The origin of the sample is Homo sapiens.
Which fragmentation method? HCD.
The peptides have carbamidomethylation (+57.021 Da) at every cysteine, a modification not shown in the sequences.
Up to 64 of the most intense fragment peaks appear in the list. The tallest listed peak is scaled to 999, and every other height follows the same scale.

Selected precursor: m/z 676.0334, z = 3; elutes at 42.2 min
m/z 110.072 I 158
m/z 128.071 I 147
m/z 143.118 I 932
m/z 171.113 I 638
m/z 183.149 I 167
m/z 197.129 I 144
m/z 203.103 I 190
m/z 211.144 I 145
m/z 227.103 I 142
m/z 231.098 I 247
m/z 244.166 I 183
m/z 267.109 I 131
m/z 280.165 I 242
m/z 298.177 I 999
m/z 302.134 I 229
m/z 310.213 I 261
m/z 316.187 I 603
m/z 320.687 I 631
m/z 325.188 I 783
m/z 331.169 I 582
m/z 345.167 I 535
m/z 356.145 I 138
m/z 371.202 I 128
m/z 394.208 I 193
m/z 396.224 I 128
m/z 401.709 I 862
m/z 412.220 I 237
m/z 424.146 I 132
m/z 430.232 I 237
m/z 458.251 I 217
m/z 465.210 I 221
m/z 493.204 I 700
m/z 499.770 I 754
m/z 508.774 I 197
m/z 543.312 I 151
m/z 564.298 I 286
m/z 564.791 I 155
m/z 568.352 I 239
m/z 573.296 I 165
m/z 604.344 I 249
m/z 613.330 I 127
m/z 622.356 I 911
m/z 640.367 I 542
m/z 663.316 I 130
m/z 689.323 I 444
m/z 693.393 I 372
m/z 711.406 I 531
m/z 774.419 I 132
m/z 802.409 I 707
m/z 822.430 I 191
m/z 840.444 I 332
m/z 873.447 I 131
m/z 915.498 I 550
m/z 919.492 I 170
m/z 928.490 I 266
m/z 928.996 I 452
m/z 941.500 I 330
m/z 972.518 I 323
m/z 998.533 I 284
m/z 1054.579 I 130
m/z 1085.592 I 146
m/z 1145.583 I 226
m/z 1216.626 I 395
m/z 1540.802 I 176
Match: VAPEEHPVLLTEAPLN[Deamidated]PKA, 0.98
Modifications: deamidation on N16; Chemical formula: C92H148N22O29; Intensity explained: 43%; Precursor neutral mass: 2025.078 Da; Stretches of unproven order: V1-A2, P3-H6, P7-L9, N16-A19
Fragment assignments: y3-17 298.177, a2 143.118, int PEEH 493.204, b2 171.113, y6^2 320.687, y6 640.367, y7 711.406, y17^2 13C 928.996, int PEEHPV 689.323, y8 840.444, y9 941.500, b9 972.518, y17^2 928.490, int PVL 310.213, y8-17^2 412.220, y4 430.232, int TEA 302.134, y8-18 822.430, y17-18^2 919.492, immonium H 110.072, y5 543.312, b10 1085.592, int PEE 356.145, y10 1054.579, b6 663.316